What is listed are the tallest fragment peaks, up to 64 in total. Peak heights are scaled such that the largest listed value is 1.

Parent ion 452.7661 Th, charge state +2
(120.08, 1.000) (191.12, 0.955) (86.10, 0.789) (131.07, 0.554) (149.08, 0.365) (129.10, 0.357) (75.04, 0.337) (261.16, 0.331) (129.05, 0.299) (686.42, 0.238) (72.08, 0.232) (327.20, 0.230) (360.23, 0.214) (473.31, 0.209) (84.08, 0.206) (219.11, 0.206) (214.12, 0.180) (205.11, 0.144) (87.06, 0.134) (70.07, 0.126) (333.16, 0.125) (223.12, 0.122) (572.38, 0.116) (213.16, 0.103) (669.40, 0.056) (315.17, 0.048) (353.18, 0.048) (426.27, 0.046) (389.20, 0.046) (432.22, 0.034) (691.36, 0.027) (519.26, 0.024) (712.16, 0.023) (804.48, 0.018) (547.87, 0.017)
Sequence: AFNVLVNK
Confidence: confident
Molecular formula: C42H69N11O11 | Calculated mass: 903.5178 Da | Precursor error: -0.2 ppm | Bond coverage: 5 of 7 | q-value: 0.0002 | Protein match: DnaJ protein, putative (PF3D7_1143200, Q8IHT4) | Location: 78-85 | Protein's organism: Plasmodium falciparum | Neutral mass: 903.518 Da | Order taken from the database: A1-F2, N7-K8
Interpreted peaks:
(120.08, 1.000) [imm F] (191.12, 0.955) [a2] (86.10, 0.789) [imm L/I] (131.07, 0.554) [?] (149.08, 0.365) [?] (129.10, 0.357) [y1-H2O] (75.04, 0.337) [?] (261.16, 0.331) [y2] (129.05, 0.299) [?] (686.42, 0.238) [y6] (72.08, 0.232) [imm V] (327.20, 0.230) [internal-NVL] (360.23, 0.214) [y3] (473.31, 0.209) [y4] (84.08, 0.206) [imm K-NH3] (219.11, 0.206) [b2] (214.12, 0.180) [internal-NV] (205.11, 0.144) [?] (87.06, 0.134) [imm N] (70.07, 0.126) [?] (333.16, 0.125) [b3] (223.12, 0.122) [?] (572.38, 0.116) [y5] (213.16, 0.103) [internal-VL] (669.40, 0.056) [y6-NH3] (315.17, 0.048) [?] (353.18, 0.048) [?] (426.27, 0.046) [internal-NVLV] (389.20, 0.046) [?] (432.22, 0.034) [b4] (691.36, 0.027) [?] (519.26, 0.024) [?] (712.16, 0.023) [?] (804.48, 0.018) [?] (547.87, 0.017) [?]

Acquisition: Taxonomy: Plasmodium falciparum 3D7. Conditions of this sample: strain: 3D7. The digest was prepared with trypsin. Recorded with HCD fragmentation (instrument: Q Exactive HF-X).